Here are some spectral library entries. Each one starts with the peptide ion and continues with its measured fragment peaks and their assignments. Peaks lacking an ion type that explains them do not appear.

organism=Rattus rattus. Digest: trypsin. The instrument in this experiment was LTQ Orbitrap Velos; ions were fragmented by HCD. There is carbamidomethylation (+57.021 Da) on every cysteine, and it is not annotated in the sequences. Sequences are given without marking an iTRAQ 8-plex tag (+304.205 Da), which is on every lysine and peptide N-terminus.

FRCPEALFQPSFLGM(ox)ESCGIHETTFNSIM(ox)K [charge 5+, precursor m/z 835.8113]
101.071	88	Q immonium
110.071	95	H immonium
157.096	54	int PS-28
167.082	97	int PS-18
185.092	52	int PS
205.065	50	int GM(ox)
267.106	25	int HE
267.681	90	y2-64(2+)
276.134	67	int FQ
299.679	74	y2(2+)
305.211	83	intact tag
314.149	70	int PSF-18
324.219	29	y3-64(2+)
332.161	63	int PSF
356.221	40	y3(2+)
451.316	334	y1
497.756	112	b5(2+)
533.275	333	b6(2+)
534.352	347	y2-64
589.817	765	b7(2+)
598.352	454	y2
647.436	26	y3-64
663.351	452	b8(2+)
711.432	44	y3
727.380	999	b9(2+)
798.467	30	y4
810.420	163	b11-18(2+)
810.918	230	b11-17(2+)
819.427	141	b11(2+)
883.945	83	b12-18(2+)
884.450	111	b12-17(2+)
892.960	51	b12(2+)
949.509	45	b13(2+)
977.995	29	b14(2+)
978.511	52	b14(2+)+i
994.512	30	b5
1065.542	86	b6
1178.632	98	b7
1325.707	126	b8
1453.754	47	b9
Assignment confidence: confident

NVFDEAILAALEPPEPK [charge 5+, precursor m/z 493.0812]
102.055	231	E immonium
143.081	33	int AA
157.134	96	int AI-28
185.128	145	int AI
195.113	202	int PP
199.108	157	int EP-28
209.093	77	int EP-18
227.102	312	int EP
243.133	61	int LE
245.076	173	int DE
256.165	136	int LAA
263.102	132	int FD
274.687	959	y2(2+)
296.160	114	int EAI-18
298.213	60	int AIL
305.213	74	intact tag
306.145	60	int EPP-18
314.171	43	int EAI
316.112	120	int DEA
324.155	345	int EPP
362.168	36	int VFD
369.250	51	int AILA
385.205	39	int AALE
387.736	97	y4(2+)
391.253	47	a1
392.143	52	int FDE
419.252	908	b1
429.198	83	int DEAI
436.261	808	y5(2+)
451.315	488	y1
452.324	50	y1+i
463.181	43	int FDEA
490.323	144	a2
518.320	707	b2
548.368	999	y2
659.393	115	y3-18
665.394	109	b3
774.469	123	y4
780.417	245	b4
871.519	119	y5
909.456	237	b5
980.496	669	b6
1093.578	249	b7
Assignment confidence: confident

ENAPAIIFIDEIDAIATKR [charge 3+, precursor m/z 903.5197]
141.102	167	int AP-28
157.133	50	int AI-28
158.092	51	y1-17
169.097	538	int AP
175.119	225	y1
185.129	49	int AI
199.181	35	int II-28
217.082	33	int DE-28
227.175	47	int II
229.118	85	int ID
233.165	253	int IF-28
240.134	77	int APA
245.077	136	int DE
261.160	183	int IF
282.181	371	int PAI
283.140	27	int NAP
300.156	40	int IDA
305.208	86	intact tag
340.153	38	int IDE-18
354.174	34	int NAPA
358.161	89	int IDE
376.186	106	int FID
395.267	65	int PAII
406.255	64	a1
434.252	537	b1
473.185	27	int DEID
482.315	120	y6(2+)
505.229	33	int FIDE
520.300	112	a2
531.265	52	b2-17
542.337	36	int PAIIF
548.295	708	b2
591.337	268	a3
601.321	72	b3-18
602.308	36	b3-17
607.422	38	y2
619.332	999	b3
691.434	50	y3-17
708.464	79	y3
716.383	91	b4
759.429	168	a5
762.470	51	y4-17
770.398	67	b5-17
779.501	218	y4
787.422	980	b5
872.512	146	a6
883.480	52	b6-17
892.588	111	y5
900.507	729	b6
946.597	39	y6-17
963.624	348	y6
1013.592	230	b7
1061.621	33	y7-17
1078.650	215	y7
1160.657	46	b8
1191.733	65	y8
1320.780	57	y9
1435.812	53	y10
Assignment confidence: confident

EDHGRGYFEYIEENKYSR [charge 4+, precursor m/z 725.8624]
102.055	95	E immonium
110.071	235	H immonium
136.076	339	Y immonium
158.092	51	y1-17
175.119	286	y1
262.150	82	y2
305.211	197	intact tag
343.670	66	b3(2+)
425.216	99	y3
434.253	373	b1
441.717	57	b5-17(2+)
450.231	67	b5(2+)
465.888	63	b9(3+)
470.232	69	b6-17(2+)
486.280	147	y5(2+)
520.246	76	b10(3+)
549.280	999	b2
550.805	155	y6(2+)
551.298	67	y6(2+)+i
551.766	51	b7-17(2+)
560.274	66	b7(2+)
615.321	65	y7(2+)
633.811	63	b8(2+)
686.331	70	b3
689.821	52	b9-17(2+)
698.331	511	b9(2+)
720.032	58	y14(3+)
721.352	88	precursor-18(4+)
721.607	141	precursor-17(4+)
721.864	147	precursor-17(4+)+i
753.391	98	y9(2+)
753.904	71	y9(2+)+i
779.864	276	b10(2+)
784.727	556	y16(3+)
836.412	90	b11(2+)
891.935	52	b12-18(2+)
900.922	69	b12(2+)
901.416	86	b12(2+)+i
971.560	55	y5
1001.484	60	y13(2+)
1100.590	75	y6
1229.635	86	y7
Assignment confidence: confident